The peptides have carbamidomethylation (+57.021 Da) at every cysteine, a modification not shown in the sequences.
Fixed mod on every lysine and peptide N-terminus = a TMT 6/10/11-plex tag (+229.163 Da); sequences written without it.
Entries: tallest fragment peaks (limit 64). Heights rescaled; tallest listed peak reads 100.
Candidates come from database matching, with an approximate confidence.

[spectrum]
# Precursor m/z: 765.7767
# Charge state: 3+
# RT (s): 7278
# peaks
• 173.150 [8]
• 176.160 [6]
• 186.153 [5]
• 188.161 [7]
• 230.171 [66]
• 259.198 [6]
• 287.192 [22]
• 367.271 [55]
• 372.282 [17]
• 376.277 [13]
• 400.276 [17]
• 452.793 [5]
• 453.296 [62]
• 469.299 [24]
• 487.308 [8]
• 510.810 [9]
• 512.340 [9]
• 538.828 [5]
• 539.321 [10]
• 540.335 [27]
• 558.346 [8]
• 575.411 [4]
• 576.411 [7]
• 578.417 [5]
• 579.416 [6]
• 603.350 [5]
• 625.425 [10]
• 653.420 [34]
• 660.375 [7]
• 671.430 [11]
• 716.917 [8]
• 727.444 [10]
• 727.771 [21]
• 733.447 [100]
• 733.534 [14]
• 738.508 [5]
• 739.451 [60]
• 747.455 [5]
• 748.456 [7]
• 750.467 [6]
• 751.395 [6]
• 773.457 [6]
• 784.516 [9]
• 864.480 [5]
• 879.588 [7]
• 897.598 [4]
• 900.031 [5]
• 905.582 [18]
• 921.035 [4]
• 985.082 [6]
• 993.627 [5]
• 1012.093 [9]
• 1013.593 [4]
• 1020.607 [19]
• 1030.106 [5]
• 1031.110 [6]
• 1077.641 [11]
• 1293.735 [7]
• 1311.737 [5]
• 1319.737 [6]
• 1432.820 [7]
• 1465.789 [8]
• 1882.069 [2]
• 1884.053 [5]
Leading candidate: GIS[Phospho]ALLLNQGNGDKK (very strong)
PTMs: phosphorylation on S3 | Monoisotopic mass: 2294.2968 Da | Backbone bonds with an ion: 8 of 14 | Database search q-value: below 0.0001 | Neutral mass: 2294.308 Da | Order not fixed by the main ion series: S3-L5, L7-Q9, G10-N11, G12-D13
What each peak is:
whole tag 230.171
y4^2 453.296
y2^2 367.271
b5-98 653.420
b4-98 540.335
b3-98 469.299
b1 287.192
y4 905.582
b2 400.276
a2 372.282
y2 733.534
y1 376.277
b7-98 879.588
b5 751.395
a1 259.198
b8-98 993.627
b6 864.480
y6^2 538.828

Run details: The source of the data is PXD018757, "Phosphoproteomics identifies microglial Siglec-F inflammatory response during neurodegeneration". The sample analysed here came from Mus musculus. The sample: method: TMT labelled, phosphopeptide enrichment, LC-MS/MS. Digestion protease: trypsin. For these spectra the fragmentation method was HCD.